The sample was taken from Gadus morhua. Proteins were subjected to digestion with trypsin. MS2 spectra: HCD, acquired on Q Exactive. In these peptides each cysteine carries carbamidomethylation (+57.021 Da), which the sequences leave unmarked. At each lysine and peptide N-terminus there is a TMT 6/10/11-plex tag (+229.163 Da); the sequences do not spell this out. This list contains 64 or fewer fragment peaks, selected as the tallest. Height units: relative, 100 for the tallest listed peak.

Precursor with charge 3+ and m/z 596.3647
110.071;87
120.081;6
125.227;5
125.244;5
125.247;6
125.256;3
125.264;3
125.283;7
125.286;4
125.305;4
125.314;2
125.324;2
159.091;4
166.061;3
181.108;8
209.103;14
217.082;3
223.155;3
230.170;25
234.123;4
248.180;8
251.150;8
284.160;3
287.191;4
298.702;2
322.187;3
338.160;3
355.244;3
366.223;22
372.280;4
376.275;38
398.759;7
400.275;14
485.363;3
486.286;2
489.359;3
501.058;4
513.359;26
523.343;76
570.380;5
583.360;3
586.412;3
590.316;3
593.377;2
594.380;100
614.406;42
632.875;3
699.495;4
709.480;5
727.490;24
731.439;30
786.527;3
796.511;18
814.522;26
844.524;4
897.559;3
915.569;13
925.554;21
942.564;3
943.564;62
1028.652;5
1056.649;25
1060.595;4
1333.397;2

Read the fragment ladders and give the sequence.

The precursor m/z of 596.3647 at charge 3+ translates to a neutral mass of 1786.072 Da.

y ladder as read from the C-terminus, with water plus a proton (19.018) as the base:
y1 376.275: +357.257 = K(+229.16)
y2 523.343: +147.068 = F
y3 594.380: +71.037 = A
y4 731.439: +137.059 = H
y5 844.524: +113.085 = L/I
y7 1060.595: +216.071 = tentatively D + T, or E + S, order unknown
Intact peptide (MH+) less the final y ion: 726.48 = a stretch of undetermined residues

b fragments, read from the N-terminus, starting with one proton (1.007):
b1 287.191: +286.184 = G with the terminal +229.16
b2 400.275: +113.084 = L/I
b3 513.359: +113.084 = L/I
b4 614.406: +101.047 = T
b5 727.490: +113.084 = L/I
b6 814.522: +87.032 = S
b7 943.564: +129.042 = E
b8 1056.649: +113.085 = L/I

The matched sequence, GLLTLSELHAFK, has a theoretical mass of 1786.076 Da. The masses do not tell L from I, so that choice is not read from the ladders.

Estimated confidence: very strong, 99%
Marked peaks: 594.380 is y3, 110.071 is imm(H), 523.343 is y2, 943.564 is b7, 614.406 is b4, 376.275 is y1, 731.439 is y4, 814.522 is b6, 513.359 is b3, 1056.649 is b8, 230.170 is tag ion, 727.490 is b5, 366.223 is y4++, 925.554 is b7-H2O, 796.511 is b6-H2O, 209.103 is internal HA, 400.275 is b2, 915.569 is a7, 181.108 is internal HA-CO, 251.150 is internal LH, 120.081 is imm(F), 709.480 is b5-H2O, 1028.652 is a8, 844.524 is y5, 287.191 is b1, 372.280 is a2, 1060.595 is y7, 699.495 is a5, 786.527 is a6, 223.155 is internal LH-CO, 217.082 is internal SE, 632.875 is b10++, 485.363 is a3, 586.412 is a4, 322.187 is internal LHA